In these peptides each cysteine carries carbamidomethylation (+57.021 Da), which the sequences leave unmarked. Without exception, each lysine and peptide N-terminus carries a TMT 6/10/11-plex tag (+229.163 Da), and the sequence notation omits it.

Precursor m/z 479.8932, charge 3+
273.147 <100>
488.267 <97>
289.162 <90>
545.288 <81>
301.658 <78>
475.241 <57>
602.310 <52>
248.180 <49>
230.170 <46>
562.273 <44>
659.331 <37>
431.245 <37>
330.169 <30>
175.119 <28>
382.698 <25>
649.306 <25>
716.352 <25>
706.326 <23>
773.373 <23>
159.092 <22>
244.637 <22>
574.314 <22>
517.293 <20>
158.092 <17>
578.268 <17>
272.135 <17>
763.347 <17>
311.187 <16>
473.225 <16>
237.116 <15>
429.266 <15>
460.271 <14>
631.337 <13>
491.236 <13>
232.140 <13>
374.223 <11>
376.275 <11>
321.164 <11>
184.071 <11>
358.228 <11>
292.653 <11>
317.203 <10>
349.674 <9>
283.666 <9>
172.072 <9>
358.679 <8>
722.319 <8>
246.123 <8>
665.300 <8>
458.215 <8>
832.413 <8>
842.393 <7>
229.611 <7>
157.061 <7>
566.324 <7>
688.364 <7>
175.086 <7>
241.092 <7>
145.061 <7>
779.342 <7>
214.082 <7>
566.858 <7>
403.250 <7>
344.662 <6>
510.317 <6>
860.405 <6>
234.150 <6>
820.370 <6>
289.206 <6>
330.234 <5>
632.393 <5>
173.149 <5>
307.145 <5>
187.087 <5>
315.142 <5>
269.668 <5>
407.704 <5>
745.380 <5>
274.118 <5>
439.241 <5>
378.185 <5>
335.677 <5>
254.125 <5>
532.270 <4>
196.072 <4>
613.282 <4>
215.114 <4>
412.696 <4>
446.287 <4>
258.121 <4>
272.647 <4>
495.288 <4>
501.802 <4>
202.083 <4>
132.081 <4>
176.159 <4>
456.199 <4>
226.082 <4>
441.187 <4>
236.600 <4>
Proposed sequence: SGGGGGGGGSSW(ox)GGR [0.80]
Precursor neutral mass: 1436.658 Da
Labelled peaks:
  175.119 y1
  232.140 y2
  289.162 y3
  491.236 y4
  246.123 y4^2+
  578.268 y5
  665.300 y6
  722.319 y7
  779.342 y8
  317.203 b1
  374.223 b2
  431.245 b3
  488.267 b4
  545.288 b5
  602.310 b6
  659.331 b7
  716.352 b8
  773.373 b9
  860.405 b10
  158.092 y1-NH3
  215.114 y2-NH3
  272.135 y3-NH3
  473.225 y4-H2O
  842.393 b10-H2O
  289.206 a1
  403.250 a3
  460.271 a4
  517.293 a5
  574.314 a6
  631.337 a7
  745.380 a9
  832.413 a10
  145.061 int(GS)
  172.072 int(GGG)
  184.071 int(GGS-H2O)
  202.083 int(GGS)
  159.092 immonium W
  230.170 intact tag

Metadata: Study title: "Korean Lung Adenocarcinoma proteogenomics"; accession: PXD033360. The specimen is from Homo sapiens. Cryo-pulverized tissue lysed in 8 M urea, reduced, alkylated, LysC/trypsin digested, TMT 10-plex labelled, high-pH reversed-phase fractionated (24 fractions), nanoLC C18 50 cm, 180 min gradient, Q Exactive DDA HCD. The sample: material: lung tissue; clinical group: never-smoker lung adenocarcinoma without EGFR or ALK alteration; extract: tryptic peptides, high-pH reversed-phase fraction, global proteome; fraction: 2. The peptides come from proteins digested with trypsin. MS2 spectra: HCD, acquired on Q Exactive.